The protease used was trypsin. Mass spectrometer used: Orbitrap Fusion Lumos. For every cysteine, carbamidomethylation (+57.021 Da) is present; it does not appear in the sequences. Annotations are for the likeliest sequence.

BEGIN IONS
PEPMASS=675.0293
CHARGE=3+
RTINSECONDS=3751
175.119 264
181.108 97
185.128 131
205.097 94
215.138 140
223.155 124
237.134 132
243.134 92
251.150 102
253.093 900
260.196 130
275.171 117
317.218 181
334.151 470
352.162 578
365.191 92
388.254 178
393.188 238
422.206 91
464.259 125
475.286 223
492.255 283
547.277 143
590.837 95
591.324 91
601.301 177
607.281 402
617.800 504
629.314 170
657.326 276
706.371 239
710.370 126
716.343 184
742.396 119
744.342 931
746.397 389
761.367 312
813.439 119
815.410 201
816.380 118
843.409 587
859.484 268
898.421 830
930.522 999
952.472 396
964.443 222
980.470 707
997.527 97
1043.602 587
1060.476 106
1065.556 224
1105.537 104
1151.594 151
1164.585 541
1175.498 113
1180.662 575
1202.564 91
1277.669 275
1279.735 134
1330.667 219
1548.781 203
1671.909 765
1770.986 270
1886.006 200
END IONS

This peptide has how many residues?
20 residues in total.

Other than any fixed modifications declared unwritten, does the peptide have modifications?
Modifications to report: none.

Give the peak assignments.
y(2) (260.196); y(3) (317.218); y(4) (388.254); y(5) (475.286); y(8) (746.397); y(9) (859.484); y(10) (930.522); y(11) (1043.602); y(12) (1180.662); y(12)^2 (590.837); y(13) (1279.735); y(17) (1671.909); y(18) (1770.986); y(19) (1886.006); b(2) (253.093); b(3) (352.162); b(6) (607.281); b(7) (744.342); b(8) (843.409); b(8)^2 (422.206); b(9) (980.470); b(10)^2 (547.277); b(11) (1164.585); b(12) (1277.669); b(14)^2 (710.370); b(15) (1548.781); y(8)-17^2 (365.191); b(3)-18 (334.151); a(7) (716.343); a(8) (815.410); a(9) (952.472); int IA (185.128); int HI-28 (223.155); int HV (237.134); int HI (251.150); int PSAH (393.188); int PSAHV (492.255); int PSAHVH (629.314)

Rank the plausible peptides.
HDVPSAHVHIALAAESAGLK
Posterior probability: 99%
Other possibilities: none close

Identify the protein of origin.
Peptidase M16 C-terminal domain-containing protein (g.27847, A0A1B6FJM8, Cuerna arida), residues 202 to 221; it is shared, with other genes numbering 1.

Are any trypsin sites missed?
No site was missed.

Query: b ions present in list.
b2, b3, b6, b7, b8, b9, b10, b11, b12, b14 and b15.